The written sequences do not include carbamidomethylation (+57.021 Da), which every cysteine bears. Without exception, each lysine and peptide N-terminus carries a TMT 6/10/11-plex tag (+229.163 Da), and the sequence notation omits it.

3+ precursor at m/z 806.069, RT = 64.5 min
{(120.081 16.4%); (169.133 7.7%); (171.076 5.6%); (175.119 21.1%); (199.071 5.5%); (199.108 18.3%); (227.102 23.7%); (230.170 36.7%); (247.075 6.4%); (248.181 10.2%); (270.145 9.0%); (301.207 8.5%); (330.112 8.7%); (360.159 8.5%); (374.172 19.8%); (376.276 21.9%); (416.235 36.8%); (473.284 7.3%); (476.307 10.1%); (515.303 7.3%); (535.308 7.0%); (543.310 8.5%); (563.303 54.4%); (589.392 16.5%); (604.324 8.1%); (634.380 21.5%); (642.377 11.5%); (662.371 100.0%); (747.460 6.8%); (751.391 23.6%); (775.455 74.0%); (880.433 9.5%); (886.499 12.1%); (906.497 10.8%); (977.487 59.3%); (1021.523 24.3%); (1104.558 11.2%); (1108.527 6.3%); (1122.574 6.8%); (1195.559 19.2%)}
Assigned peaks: 175.119 (y1 +R), 473.284 (y4 +ANL), 604.324 (y5 +M), 751.391 (y6 +F), 880.433 (y7 +E), 977.487 (y8 +P), 1108.527 (y9 +M), 1195.559 (y10 +S), 301.207 (b1 +A), 416.235 (b2 +D), 563.303 (b3 +F), 662.371 (b4 +V), 775.455 (b5 +L), 906.497 (b6 +M), 1021.523 (b7 +D), 1122.574 (b8 +T), 1104.558 (b8-H2O), 535.308 (a3), 634.380 (a4), 747.460 (a5), 199.108 (int(PE-CO)), 227.102 (int(PE)), 247.075 (int(MD)), 360.159 (int(LMD)), 374.172 (int(PEF)), 120.081 (F immonium), 230.170 (whole tag)
Rank 1: ADFVLMDTVSMPEFMANLR
ID confidence: almost certain, 99%
Other candidates: nothing close
PTMs: only the fixed ones
Elemental formula: C104[13C]4H171N24[15N]O31S3
Monoisotopic mass: 2415.1840 Da
Bond coverage: 16 of 18
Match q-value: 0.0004
Source protein: Unconventional myosin-Id (Myo1d, Q63357)
Residues: 12-30
Organism: Rattus norvegicus
Observed mass: 2415.185 Da

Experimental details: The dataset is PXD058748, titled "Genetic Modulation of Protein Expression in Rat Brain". In terms of species, the sample is from Rattus norvegicus. Conditions of this sample: material: whole brain. Protein cleavage by trypsin. Spectra were acquired by HCD fragmentation; the instrument was Orbitrap Fusion.